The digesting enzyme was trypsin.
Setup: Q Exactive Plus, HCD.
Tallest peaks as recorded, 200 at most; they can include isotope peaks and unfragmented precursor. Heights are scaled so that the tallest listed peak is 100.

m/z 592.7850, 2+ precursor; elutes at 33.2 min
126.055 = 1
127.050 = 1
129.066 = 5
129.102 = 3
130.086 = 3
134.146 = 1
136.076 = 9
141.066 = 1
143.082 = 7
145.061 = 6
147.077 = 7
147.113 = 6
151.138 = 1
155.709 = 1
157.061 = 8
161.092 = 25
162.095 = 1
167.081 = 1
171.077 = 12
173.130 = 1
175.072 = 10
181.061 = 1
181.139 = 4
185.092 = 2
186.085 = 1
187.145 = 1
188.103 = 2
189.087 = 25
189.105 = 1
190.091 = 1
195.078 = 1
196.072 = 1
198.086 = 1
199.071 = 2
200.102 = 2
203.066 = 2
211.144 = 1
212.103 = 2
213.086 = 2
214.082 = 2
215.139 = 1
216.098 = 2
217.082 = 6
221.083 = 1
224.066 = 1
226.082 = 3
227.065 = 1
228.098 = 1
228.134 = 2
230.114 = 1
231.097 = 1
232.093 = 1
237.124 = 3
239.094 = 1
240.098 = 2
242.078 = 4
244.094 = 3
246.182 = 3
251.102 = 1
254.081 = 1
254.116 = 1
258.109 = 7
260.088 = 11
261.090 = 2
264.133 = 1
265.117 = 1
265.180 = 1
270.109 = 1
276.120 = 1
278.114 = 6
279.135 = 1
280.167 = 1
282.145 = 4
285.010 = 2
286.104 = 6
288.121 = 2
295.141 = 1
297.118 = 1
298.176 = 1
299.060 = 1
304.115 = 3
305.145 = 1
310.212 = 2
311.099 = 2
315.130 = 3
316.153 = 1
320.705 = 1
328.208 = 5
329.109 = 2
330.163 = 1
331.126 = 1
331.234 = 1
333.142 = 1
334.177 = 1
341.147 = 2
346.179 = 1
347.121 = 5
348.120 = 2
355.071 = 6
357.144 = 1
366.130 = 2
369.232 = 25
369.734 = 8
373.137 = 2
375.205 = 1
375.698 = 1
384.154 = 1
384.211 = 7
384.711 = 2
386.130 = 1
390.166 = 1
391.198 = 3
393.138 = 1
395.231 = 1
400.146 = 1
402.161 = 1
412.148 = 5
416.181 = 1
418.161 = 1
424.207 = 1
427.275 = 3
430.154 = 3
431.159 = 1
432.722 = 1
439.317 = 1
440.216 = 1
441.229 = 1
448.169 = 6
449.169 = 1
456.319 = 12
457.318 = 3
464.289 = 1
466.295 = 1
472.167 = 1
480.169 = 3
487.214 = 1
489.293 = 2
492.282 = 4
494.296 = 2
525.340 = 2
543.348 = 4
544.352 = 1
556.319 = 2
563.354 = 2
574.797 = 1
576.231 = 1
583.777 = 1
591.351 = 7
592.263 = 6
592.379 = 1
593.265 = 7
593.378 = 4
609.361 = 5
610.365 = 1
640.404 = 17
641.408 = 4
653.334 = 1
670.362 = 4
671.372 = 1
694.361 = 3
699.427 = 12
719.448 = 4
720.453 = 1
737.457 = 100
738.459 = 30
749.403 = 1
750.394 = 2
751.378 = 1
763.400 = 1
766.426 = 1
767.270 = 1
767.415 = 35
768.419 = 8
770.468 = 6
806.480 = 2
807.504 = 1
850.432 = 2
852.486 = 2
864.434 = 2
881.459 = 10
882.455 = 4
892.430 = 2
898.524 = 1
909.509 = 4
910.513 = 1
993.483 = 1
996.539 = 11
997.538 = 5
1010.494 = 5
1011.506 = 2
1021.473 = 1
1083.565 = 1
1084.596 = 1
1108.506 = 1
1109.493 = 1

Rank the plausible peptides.
SSENPNEVFR(+6.02) 0.99

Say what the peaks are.
181.139 -> y1; 328.208 -> y2; 427.275 -> y3; 556.319 -> y4; 670.362 -> y5; 767.415 -> y6; 384.211 -> y6 2+; 881.459 -> y7; 441.229 -> y7 2+; 1010.494 -> y8; 175.072 -> b2; 304.115 -> b3; 418.161 -> b4; 653.334 -> y5-NH3; 749.403 -> y6-H2O; 750.394 -> y6-NH3; 375.205 -> y6-H2O 2+; 375.698 -> y6-NH3 2+; 864.434 -> y7-NH3; 432.722 -> y7-NH3 2+; 157.061 -> b2-H2O; 286.104 -> b3-H2O; 400.146 -> b4-H2O; 147.077 -> a2; 276.120 -> a3; 583.777 -> p-H2O 2+; 331.126 -> internal SEN; 341.147 -> internal ENP; 440.216 -> internal PNEV; 384.711 -> y6 2+ isotope; 768.419 -> y6 isotope; 882.455 -> y7 isotope

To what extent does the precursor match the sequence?
The calculated m/z comes out at 592.7855, for an error of -0.9 ppm.

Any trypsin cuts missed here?
No missed cleavages.